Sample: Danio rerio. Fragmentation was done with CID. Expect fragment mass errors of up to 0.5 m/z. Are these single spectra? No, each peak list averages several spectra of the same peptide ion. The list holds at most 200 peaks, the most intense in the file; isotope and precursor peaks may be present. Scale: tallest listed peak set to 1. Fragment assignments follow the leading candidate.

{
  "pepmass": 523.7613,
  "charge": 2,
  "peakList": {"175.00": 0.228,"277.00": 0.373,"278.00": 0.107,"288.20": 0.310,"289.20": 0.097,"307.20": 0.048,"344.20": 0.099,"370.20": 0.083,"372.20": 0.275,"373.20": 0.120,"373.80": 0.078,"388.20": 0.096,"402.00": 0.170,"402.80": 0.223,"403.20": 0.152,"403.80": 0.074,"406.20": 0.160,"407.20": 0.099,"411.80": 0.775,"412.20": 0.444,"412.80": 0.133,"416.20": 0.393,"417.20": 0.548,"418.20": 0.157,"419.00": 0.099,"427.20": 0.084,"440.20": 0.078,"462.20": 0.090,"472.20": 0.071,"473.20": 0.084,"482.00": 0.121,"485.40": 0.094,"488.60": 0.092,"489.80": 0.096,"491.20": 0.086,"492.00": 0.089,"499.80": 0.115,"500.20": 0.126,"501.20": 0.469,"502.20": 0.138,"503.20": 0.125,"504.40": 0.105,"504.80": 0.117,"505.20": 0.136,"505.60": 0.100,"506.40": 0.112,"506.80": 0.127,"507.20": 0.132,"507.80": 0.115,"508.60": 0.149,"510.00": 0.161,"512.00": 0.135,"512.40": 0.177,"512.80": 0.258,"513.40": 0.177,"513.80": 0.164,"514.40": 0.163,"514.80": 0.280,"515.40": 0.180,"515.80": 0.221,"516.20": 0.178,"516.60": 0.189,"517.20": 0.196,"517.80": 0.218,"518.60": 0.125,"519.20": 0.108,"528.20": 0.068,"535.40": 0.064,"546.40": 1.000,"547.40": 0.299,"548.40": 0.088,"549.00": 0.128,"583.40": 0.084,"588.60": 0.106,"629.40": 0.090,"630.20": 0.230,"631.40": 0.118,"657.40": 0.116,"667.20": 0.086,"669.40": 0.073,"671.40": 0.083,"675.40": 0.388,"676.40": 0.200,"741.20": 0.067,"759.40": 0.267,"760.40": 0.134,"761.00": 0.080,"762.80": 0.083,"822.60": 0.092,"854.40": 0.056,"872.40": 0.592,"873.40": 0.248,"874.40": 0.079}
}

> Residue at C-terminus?
It is arginine (R).

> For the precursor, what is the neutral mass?
1045.508 Da, which is the difference m/z − 1.00728 multiplied by 2.

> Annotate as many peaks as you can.
mz,ion
175.00,y1
288.20,y2
417.20,y3
546.40,y4
675.40,y5
411.80,y6^2
372.20,b3
501.20,b4
630.20,b5
759.40,b6
872.40,b7
528.20,y4-H2O
741.20,b6-H2O
854.40,b7-H2O
344.20,a3
514.80,prec-H2O^2
418.20,y3 isotope
502.20,b4 isotope
547.40,y4 isotope
676.40,y5 isotope
760.40,b6 isotope
873.40,b7 isotope

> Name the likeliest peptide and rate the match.
Q(pyro)IFEEEIR
How sure: 0.99

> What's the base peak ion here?
For m/z 546.40, the assignment is y4: the last 4 residues (EEIR), charge 1+.

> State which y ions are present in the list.
y1, y2, y3, y4, y5 and y6.